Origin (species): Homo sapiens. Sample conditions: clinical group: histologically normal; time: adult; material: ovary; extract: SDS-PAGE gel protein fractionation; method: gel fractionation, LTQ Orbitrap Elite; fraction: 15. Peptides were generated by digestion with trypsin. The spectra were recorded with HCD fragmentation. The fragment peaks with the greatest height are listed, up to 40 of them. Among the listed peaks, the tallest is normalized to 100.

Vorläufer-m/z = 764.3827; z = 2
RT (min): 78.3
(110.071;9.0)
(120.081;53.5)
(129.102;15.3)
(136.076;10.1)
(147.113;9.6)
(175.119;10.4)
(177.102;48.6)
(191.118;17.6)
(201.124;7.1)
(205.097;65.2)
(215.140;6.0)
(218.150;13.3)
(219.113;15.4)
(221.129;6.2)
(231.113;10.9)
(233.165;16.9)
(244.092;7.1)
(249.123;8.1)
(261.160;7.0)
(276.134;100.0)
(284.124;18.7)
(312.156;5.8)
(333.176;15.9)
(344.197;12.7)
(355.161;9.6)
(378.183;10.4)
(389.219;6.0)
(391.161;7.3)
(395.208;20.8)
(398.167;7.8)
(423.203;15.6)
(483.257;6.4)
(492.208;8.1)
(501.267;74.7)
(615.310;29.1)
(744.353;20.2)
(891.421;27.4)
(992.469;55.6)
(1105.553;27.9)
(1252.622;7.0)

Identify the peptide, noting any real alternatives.
GFAFITFENPADAK, very likely, 90%

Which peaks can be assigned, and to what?
- 120.08: Imm-F
- 129.10: y(1)-H2O
- 147.11: y(1)
- 177.10: a(2)
- 191.12: int(FA-CO)
- 201.12: y(2)-NH3
- 205.10: b(2)
- 215.14: int(IT)
- 218.15: y(2)
- 219.11: int(FA)
- 221.13: int(TF-CO)
- 231.11: int(TF-H2O)
- 233.17: int(FI-CO)
- 244.09: int(EN)
- 249.12: int(TF)
- 261.16: int(FI)
- 276.13: b(3)
- 284.12: int(PAD)
- 333.18: y(3)
- 355.16: int(PADA)
- 391.16: int(FEN)
- 395.21: a(4)
- 398.17: int(NPAD)
- 423.20: b(4)
- 483.26: y(5)-H2O
- 492.21: int(TFEN)
- 501.27: y(5)
- 615.31: y(6)
- 744.35: y(7)
- 891.42: y(8)
- 992.47: y(9)
- 1105.55: y(10)
- 1252.62: y(11)

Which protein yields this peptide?
RNA-binding motif protein, Y chromosome, family 1 member B (RBMY1B, A6NDE4), residues 49 to 62; it is shared, with other genes numbering 5.

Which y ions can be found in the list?
y1, y2, y3, y5, y6, y7, y8, y9, y10 and y11.

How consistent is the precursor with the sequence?
Calculation gives m/z 764.3775, hence an error of +6.7 ppm.